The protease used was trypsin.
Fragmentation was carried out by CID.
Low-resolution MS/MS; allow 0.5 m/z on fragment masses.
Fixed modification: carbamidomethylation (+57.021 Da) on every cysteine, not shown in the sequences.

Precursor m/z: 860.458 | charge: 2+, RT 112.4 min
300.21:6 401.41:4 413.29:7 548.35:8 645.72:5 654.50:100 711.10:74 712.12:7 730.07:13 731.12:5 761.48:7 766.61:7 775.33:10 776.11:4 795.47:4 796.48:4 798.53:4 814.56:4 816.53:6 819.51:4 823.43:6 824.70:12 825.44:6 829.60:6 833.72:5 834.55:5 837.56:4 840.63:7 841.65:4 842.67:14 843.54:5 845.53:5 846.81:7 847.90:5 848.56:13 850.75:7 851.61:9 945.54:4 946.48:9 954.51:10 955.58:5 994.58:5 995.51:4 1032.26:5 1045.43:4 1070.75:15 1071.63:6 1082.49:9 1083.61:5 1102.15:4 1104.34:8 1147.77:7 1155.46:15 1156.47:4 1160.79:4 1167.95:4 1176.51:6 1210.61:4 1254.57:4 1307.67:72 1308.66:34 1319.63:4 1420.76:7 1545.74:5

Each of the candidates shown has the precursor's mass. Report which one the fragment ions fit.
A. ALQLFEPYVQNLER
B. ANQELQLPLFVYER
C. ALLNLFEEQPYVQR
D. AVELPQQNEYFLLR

D - AVELPQQNEYFLLR.

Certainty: 99%
Assigned peaks: 401.41 = y3 | 548.35 = y4 | 954.51 = y7 | 1082.49 = y8 | 1210.61 = y9 | 1307.67 = y10 | 654.50 = y10 2+ | 1420.76 = y11 | 711.10 = y11 2+ | 775.33 = y12 2+ | 824.70 = y13 2+ | 300.21 = b3 | 413.29 = b4 | 1319.63 = b11 | 1545.74 = b13 | 823.43 = y6-NH3 | 1155.46 = b10-NH3 | 851.61 = prec-H2O 2+ | 955.58 = y7 iso1 | 1083.61 = y8 iso1 | 1156.47 = b10-NH3 iso1 | 1308.66 = y10 iso1